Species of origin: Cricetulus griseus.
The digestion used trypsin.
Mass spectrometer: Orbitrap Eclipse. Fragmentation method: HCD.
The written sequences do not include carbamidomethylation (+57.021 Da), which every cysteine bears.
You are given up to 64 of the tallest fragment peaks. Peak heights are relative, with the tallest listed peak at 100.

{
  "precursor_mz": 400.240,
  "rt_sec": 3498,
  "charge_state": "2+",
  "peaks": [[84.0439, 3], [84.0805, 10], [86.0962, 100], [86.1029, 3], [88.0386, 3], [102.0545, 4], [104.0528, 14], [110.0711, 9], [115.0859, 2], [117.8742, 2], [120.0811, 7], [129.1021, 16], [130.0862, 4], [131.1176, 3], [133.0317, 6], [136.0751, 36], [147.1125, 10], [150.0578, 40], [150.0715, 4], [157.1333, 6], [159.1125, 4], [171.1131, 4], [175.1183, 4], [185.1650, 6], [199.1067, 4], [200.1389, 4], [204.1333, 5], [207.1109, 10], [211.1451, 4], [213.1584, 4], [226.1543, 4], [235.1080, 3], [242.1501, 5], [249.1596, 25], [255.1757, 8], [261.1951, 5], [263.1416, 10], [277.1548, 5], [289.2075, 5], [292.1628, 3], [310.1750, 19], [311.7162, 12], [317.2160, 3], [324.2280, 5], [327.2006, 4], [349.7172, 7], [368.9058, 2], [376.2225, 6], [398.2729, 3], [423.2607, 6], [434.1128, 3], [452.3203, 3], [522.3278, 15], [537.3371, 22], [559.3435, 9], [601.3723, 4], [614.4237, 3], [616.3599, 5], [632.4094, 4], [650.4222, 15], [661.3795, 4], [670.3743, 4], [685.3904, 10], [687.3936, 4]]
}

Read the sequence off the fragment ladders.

With a charge of 2+, the precursor at m/z 400.240 amounts to 798.465 Da as a neutral molecule.

y series, read from the C-terminus, beginning at water plus a proton (19.018):
y1 150.0578: +131.0400 = M
y2 263.1416: +113.0838 = L/I
y3 376.2225: +113.0809 = L/I
y5 601.3723: +225.1498 = a gap that fits K + P (order open)
The gap from the last y ion to the whole peptide (MH+) is 198.10, which corresponds to a gap that fits P + T (order open)

We read the b series from the N-terminus, starting from a proton (1.007):
b2 199.1067: +198.0994 = a gap that fits P + T (order open)
b3 327.2006: +128.0939 = K
b5 537.3371: +210.1365 = a gap that fits L/I + P (order open)
b6 650.4222: +113.0851 = L/I
Remainder from the last b ion to MH+ minus water: 131.04 = M

Across the two ladders, b 327.2006 to the complement of y 376.2225: 97.06 = P

Combined: [198.0994]KPLLM. These steps give only the mass of each gap. Each L may be isoleucine.

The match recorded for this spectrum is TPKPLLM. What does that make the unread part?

TP accounts for the 198.0994 gap (calc. 198.100).
Its calculated mass is 798.467 Da, and the precursor gives 798.465.

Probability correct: 0.98
Ions assigned:
immonium K-NH3: 84.0805
immonium L/I: 86.0962
immonium M: 104.0528
y1+: 150.0578
a2+: 171.1131
b2+: 199.1067
internal PL: 211.1451
internal PK: 226.1543
y2+: 263.1416
b3-NH3+: 310.1750
internal PLL: 324.2280
b3+: 327.2006
y6++: 349.7172
y3+: 376.2225
internal KPLL: 452.3203
b5+: 537.3371
y5+: 601.3723
b6-H2O+: 632.4094
b6+: 650.4222